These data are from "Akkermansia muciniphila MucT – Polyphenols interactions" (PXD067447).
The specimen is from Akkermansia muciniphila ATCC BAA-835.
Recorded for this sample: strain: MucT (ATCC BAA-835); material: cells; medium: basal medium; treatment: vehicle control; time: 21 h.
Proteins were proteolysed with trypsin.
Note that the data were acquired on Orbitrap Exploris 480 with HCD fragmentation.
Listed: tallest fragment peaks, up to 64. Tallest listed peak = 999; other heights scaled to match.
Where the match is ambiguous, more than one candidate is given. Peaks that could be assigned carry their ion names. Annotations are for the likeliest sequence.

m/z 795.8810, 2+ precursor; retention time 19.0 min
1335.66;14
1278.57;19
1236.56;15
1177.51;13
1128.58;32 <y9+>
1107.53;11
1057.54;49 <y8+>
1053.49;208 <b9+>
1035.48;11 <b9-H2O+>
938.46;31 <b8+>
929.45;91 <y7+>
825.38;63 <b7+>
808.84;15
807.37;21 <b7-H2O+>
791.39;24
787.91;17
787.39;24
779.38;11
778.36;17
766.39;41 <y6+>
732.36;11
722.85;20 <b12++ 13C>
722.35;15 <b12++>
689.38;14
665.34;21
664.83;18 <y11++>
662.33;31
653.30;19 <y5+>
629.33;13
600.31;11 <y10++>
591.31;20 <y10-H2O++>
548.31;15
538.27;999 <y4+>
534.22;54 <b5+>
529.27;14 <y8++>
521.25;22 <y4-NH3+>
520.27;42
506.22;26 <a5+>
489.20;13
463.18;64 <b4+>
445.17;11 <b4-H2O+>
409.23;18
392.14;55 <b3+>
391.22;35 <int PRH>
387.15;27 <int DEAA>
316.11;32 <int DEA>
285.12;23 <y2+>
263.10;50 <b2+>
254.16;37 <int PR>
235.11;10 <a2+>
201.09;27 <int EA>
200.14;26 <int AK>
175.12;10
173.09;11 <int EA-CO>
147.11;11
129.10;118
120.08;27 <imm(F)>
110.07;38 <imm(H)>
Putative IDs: {"FDEAAKYIDPRHE": "99%"}
Chemical formula: C71H103N19O23; Precursor mass error: +0.0 ppm; Share of listed intensity explained: 82%; Backbone bonds with an ion: 10 of 12; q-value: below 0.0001; Taxon: Akkermansia muciniphila; Measured neutral mass: 1589.747 Da